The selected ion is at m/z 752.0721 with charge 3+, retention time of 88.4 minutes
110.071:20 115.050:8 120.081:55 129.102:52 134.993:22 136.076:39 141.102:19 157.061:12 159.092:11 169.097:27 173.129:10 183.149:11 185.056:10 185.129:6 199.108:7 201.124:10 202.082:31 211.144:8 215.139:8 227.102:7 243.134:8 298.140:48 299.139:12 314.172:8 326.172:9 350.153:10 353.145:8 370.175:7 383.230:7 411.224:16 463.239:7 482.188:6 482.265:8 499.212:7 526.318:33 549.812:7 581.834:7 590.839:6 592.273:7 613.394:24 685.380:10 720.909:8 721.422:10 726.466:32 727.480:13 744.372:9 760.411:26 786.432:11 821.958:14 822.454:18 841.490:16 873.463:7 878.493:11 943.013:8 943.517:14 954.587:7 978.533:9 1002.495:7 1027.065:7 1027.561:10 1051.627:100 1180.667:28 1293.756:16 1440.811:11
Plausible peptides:
* SNPAEIAMFLEPLDLPNKRV 90%
PTMs: none
Molecular formula: C101H164N26O30S
Mass error: +5.2 ppm
Intensity explained: 70%
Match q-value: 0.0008
Stretches of unproven order: S1-N2, L15-V20
Peak identities:
110.071 20 unknown
115.050 8 unknown
120.081 55 F immonium
129.102 52 unknown
134.993 22 unknown
136.076 39 unknown
141.102 19 PA-CO internal
157.061 12 unknown
159.092 11 unknown
169.097 27 PA internal
173.129 10 unknown
183.149 11 PL-CO internal
185.056 10 b2-NH3
185.129 6 IA internal
199.108 7 EP-CO internal
201.124 10 unknown
202.082 31 b2
211.144 8 PL internal
215.139 8 EI-CO internal
227.102 7 EP internal
243.134 8 EI internal
298.140 48 PAE internal
299.139 12 b3
314.172 8 AEI internal
326.172 9 PLD internal
350.153 10 AMF internal
353.145 8 b4-NH3
370.175 7 b4
383.230 7 unknown
411.224 16 PAEI internal
463.239 7 IAMF internal
482.188 6 b5-NH3
482.265 8 PAEIA internal
499.212 7 b5
526.318 33 y9²⁺
549.812 7 unknown
581.834 7 y10-H2O²⁺
590.839 6 y10²⁺
592.273 7 unknown
613.394 24 unknown
685.380 10 unknown
720.909 8 y12²⁺
721.422 10 unknown
726.466 32 y6
727.480 13 unknown
744.372 9 unknown
760.411 26 unknown
786.432 11 y13²⁺
821.958 14 y14²⁺
822.454 18 y14²⁺ isotope
841.490 16 y7
873.463 7 unknown
878.493 11 y15²⁺
943.013 8 y16²⁺
943.517 14 y16²⁺ isotope
954.587 7 y8
978.533 9 y17²⁺
1002.495 7 unknown
1027.065 7 y18²⁺
1027.561 10 y18²⁺ isotope
1051.627 100 y9
1180.667 28 y10
1293.756 16 y11
1440.811 11 y12

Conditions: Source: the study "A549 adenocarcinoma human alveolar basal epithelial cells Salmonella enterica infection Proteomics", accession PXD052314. Organisms in this study: Escherichia coli and Homo sapiens. Sample details: strain: A549; material: cells. The peptides under study were measured in the absence of a protease digestion step. Fragment spectra were generated by HCD and measured on Orbitrap Exploris 480.